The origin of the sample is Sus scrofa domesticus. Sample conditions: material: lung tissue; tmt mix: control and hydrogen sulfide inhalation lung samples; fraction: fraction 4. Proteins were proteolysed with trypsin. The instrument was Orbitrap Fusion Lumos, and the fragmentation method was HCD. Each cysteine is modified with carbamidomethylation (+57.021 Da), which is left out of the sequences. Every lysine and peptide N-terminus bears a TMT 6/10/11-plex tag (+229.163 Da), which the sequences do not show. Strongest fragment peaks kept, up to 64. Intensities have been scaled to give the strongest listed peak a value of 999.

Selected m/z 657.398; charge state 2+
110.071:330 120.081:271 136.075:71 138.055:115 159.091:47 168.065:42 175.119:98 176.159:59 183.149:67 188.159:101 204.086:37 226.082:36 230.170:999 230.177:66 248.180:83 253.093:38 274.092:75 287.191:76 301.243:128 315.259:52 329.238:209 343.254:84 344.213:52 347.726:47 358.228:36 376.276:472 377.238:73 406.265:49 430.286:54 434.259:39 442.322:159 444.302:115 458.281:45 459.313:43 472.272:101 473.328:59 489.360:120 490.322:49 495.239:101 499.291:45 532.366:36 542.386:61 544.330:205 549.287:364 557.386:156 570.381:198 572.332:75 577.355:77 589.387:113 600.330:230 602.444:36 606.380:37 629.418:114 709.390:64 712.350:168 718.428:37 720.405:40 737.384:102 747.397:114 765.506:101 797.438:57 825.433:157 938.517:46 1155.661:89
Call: GFDYLLK
Match confidence: 99%
Modifications: only the fixed ones | Monoisotopic mass: 1312.7797 Da | Cleavages seen: 6 of 6 | Source protein: Eukaryotic elongation factor 2 kinase (EEF2K, A0A0B8RZL6) | Order taken from the database: none
Explained peaks: Imm-F (120.081) | Imm-Y (136.075) | cleaved tag (230.170) | b1 (287.191) | y1 (376.276) | a2 (406.265) | b2 (434.259) | y2 (489.360) | b3 (549.287) | y3 (602.444) | b4 (712.350) | y4 (765.506) | a5 (797.438) | b5 (825.433) | b6 (938.517)